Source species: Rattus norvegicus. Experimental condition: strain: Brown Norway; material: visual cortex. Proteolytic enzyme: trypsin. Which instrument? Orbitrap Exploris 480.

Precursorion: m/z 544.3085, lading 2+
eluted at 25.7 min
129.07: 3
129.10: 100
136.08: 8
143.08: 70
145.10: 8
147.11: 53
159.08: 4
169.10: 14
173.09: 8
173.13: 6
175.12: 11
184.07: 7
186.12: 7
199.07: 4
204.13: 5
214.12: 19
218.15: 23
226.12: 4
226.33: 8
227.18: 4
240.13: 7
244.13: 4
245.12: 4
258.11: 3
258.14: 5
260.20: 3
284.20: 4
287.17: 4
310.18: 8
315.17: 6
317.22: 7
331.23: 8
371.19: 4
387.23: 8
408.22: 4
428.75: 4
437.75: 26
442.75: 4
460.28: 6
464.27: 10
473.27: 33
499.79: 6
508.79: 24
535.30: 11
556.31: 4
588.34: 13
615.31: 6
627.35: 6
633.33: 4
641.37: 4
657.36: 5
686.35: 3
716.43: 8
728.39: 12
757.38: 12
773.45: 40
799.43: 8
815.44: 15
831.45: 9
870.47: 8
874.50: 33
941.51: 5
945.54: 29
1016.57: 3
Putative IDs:
  AAATGKQELAK: very strong, 99%
Modified residues: none
Chemical formula: C46H82N14O16
Theoretical neutral mass: 1086.6033 Da
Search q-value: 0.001
Source protein: Somatostatin (Sst, P60042)
Observed mass: 1086.602 Da
Cleavage: one end was not made by the enzyme
Peak annotations: y1-H2O = 129.10; b2 = 143.08; internal AT-CO = 145.10; y1 = 147.11; internal TG = 159.08; internal AT = 173.09; a3 = 186.12; b3 = 214.12; y2 = 218.15; internal AAT-H2O = 226.12; internal AAT = 244.13; internal QE = 258.11; a4 = 287.17; b4 = 315.17; y3 = 331.23; internal QEL = 371.19; y7(2+) = 387.23; y8-H2O(2+) = 428.75; y8(2+) = 437.75; y4 = 460.28; y9-H2O(2+) = 464.27; y9(2+) = 473.27; y10-H2O(2+) = 499.79; y10(2+) = 508.79; p-H2O(2+) = 535.30; y5 = 588.34; y6 = 716.43; b8 = 757.38; y7 = 773.45; b9 = 870.47; y8 = 874.50; b10 = 941.51; y9 = 945.54; y10 = 1016.57